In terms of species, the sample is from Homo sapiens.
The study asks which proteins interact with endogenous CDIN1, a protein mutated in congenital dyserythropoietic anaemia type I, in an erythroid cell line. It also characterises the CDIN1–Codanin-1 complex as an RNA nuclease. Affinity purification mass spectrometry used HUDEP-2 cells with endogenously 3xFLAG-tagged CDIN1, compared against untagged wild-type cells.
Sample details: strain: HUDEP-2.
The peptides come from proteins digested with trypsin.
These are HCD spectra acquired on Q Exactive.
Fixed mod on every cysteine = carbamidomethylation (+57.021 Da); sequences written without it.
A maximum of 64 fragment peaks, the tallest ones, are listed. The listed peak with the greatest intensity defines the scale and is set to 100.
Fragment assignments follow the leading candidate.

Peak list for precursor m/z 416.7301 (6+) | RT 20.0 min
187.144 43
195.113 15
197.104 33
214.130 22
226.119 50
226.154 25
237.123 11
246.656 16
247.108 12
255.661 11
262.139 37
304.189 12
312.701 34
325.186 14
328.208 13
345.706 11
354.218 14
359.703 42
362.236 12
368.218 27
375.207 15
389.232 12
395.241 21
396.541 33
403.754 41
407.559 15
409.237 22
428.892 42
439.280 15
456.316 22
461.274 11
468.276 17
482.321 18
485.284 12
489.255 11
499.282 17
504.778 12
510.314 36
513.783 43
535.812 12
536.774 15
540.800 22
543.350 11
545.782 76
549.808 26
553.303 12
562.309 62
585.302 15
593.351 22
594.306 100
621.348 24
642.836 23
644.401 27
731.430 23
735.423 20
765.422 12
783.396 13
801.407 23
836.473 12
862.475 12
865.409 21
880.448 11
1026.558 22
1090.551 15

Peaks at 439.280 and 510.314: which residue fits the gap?
The gap is 71.034, which matches alanine (A), residue mass 71.037.

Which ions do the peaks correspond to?
y2 +DK (262.139), y4 +AK (461.274), y7 +EQM[Oxidation] (865.409), y9 +PK (1090.551), y9++ (545.782), y10++ +P (594.306), y10+++ (396.541), y11++ +P (642.836), y11+++ (428.892), b2 +GR (214.130), b4 +PK (439.280), b5 +A (510.314), b5++ (255.661), b6++ +P (304.189), b7 +Q (735.423), b7++ (368.218), b9++ +VY (499.282), b10++ +T (549.808), y7-CH4SO (801.407), y9-CH4SO (1026.558), y9-CH4SO++ (513.783), y9-H2O++ (536.774), y10-CH4SO++ (562.309), y10-H2O++ (585.302), b2-NH3 (197.104), b5-H2O++ (246.656), b7-NH3++ (359.703), b8-NH3++ (409.237), b10-H2O++ (540.800), a5 (482.321), int. PP (195.113), int. PQ (226.119), int. PK (226.154), int. PQV (325.186)

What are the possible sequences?
  GRPKAPQVYTIPPPKEQM[Oxidation]AKDK: 99%

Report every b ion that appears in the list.
b2, b4, b5, b6, b7, b9 and b10.